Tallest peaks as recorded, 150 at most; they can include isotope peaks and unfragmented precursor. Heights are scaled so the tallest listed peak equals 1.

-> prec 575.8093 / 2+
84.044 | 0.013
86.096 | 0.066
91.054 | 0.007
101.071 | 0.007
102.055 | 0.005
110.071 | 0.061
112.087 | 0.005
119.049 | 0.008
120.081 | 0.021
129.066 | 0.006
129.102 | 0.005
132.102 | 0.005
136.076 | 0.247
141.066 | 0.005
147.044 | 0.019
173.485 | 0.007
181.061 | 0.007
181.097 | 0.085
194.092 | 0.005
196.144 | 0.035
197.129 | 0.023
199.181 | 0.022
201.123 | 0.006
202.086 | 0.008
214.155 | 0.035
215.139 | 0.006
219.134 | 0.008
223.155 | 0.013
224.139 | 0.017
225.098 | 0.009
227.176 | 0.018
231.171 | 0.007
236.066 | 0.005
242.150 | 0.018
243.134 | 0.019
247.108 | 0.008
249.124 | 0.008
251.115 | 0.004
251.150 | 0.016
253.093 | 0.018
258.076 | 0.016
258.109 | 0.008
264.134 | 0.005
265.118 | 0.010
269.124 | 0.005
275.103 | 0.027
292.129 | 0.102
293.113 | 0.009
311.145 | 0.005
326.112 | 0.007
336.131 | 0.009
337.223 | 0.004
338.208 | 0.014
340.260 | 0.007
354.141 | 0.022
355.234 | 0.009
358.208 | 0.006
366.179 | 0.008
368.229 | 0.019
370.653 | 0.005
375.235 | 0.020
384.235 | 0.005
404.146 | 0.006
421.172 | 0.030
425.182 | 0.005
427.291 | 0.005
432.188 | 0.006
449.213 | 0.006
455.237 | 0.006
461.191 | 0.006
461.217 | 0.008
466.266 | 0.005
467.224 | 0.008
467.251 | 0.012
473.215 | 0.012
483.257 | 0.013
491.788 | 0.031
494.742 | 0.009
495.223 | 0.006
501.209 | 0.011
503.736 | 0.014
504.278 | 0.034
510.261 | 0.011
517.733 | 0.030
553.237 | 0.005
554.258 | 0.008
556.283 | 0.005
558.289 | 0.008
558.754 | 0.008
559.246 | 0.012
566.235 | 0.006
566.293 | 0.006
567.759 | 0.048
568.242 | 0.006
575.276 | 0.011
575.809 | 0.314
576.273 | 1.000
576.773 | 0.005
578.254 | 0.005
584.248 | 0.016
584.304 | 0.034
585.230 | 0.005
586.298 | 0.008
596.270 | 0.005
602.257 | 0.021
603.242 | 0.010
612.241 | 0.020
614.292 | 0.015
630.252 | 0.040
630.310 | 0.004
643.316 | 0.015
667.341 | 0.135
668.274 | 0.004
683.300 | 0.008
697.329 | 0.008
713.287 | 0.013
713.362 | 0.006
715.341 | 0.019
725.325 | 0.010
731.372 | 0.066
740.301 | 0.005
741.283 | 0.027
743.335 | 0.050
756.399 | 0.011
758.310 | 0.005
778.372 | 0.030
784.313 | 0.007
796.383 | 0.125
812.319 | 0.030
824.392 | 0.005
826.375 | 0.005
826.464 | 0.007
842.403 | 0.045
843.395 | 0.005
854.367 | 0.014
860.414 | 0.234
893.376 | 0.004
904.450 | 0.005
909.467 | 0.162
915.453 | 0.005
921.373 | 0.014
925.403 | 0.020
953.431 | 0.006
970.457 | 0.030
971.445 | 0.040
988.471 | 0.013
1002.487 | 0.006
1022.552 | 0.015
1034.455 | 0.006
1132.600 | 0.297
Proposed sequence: QLLEYERSL 99%
Modifications: none; Monoisotopic mass: 1149.6030 Da; Mass error: +0.9 ppm; Share of listed intensity explained: 29%; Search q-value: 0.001; Protein: Dual specificity protein phosphatase 8 (DUSP8, Q13202); Location: 292-300; Observed mass: 1149.604 Da
Interpreted peaks:
mz,ion
84.044,immonium E-H2O
86.096,immonium L/I
101.071,a1+
102.055,immonium E
112.087,immonium R-NH3
132.102,y1+
136.076,immonium Y
201.123,y2-H2O+
214.155,a2+
219.134,y2+
224.139,b2-H2O+
242.150,b2+
337.223,b3-H2O+
338.208,b3-NH3+
355.234,b3+
358.208,y3-NH3+
375.235,y3+
449.213,int YER
455.237,y7++
466.266,b4-H2O+
467.251,b4-NH3+
504.278,y4+
510.261,b8++
575.809,precursor++
578.254,int EYER
630.310,b5-NH3+
667.341,y5+
778.372,y6-H2O+
796.383,y6+
909.467,y7+
915.453,b7-NH3+
1002.487,b8-NH3+
1022.552,y8+
Probable co-eluting peptide: YQEFTDHLV [z=2] - y2+ 231.171, b2+ 292.129, y3+ 368.229, b3+ 421.172, y4+ 483.257, b4+ 568.242, y5+ 584.304, y6+ 731.372, b6+ 784.313, y7+ 860.414, b7+ 921.373, y8+ 988.471, b8+ 1034.455

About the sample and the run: The origin of the sample is Homo sapiens. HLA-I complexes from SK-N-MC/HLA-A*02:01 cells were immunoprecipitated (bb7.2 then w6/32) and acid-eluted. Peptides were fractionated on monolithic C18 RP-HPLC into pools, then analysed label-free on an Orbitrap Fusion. Sample details: run type: fraction series; strain: SK-N-MC expressing HLA-A*02:01; material: cells; health: Ewing sarcoma; treatment: untreated; extract: HLA class I peptides (bb7.2 immunoprecipitation); fraction: 1. These peptides were analyzed without prior protease digestion. Instrument for these spectra: Orbitrap Fusion.